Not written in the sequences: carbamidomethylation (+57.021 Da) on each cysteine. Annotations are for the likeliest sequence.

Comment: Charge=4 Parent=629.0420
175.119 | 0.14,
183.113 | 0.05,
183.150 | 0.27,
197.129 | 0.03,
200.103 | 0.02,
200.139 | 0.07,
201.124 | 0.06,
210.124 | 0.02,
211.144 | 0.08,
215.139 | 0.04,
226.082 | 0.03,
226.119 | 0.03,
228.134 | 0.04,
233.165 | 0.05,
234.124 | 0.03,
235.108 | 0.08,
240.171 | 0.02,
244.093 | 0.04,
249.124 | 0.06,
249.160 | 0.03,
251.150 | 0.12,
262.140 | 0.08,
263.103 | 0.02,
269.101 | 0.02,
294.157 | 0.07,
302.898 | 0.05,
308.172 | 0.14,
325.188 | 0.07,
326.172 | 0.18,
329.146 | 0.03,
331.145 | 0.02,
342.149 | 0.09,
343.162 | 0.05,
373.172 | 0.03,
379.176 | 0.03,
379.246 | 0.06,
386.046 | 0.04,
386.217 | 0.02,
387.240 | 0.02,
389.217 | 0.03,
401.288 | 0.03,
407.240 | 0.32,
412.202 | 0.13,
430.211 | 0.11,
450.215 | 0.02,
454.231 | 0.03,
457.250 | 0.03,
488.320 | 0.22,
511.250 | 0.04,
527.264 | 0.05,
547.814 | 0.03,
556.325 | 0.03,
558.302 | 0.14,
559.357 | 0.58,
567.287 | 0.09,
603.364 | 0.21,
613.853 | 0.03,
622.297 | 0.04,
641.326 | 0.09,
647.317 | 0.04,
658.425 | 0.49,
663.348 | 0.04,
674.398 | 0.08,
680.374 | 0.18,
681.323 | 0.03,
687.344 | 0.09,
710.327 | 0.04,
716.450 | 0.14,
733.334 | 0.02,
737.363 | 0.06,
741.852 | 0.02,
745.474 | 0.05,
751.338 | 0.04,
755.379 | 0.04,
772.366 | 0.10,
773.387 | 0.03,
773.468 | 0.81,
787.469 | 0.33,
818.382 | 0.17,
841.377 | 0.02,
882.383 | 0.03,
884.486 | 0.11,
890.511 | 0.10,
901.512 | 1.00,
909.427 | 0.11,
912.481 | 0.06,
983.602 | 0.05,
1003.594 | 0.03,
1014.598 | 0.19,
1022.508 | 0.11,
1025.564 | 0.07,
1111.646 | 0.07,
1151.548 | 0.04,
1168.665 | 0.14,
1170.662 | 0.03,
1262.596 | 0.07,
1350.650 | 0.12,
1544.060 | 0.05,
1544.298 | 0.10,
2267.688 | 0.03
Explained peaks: 200.139 = a2 | 210.124 = b2-H2O | 228.134 = b2 | 262.140 = y2 | 342.149 = b3-NH3 | 373.172 = y3-H2O | 412.202 = b4-H2O | 430.211 = b4 | 527.264 = b5 | 641.326 = y5 | 737.363 = b7-H2O | 755.379 = b7 | 772.366 = y6 | 909.427 = y7 | 1022.508 = y8 | 1151.548 = y9 | 1262.596 = y10-NH3 | 1350.650 = y11
Best candidate: QVMAPLDFEMAQELHMHLEDK with an M+1 precursor (50%); else QVMAPLDFEMAQ[+0.9840]ELHMHLEDK (25%); else something unlisted (25%)
The 1 Da shift has two readings: isotope or deamidation.

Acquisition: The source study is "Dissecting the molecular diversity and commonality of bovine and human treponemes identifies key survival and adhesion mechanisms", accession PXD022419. Sample details: organism: Treponema phagedenis; material: cell pellet. The peptides come from proteins digested with trypsin. Run on Q Exactive.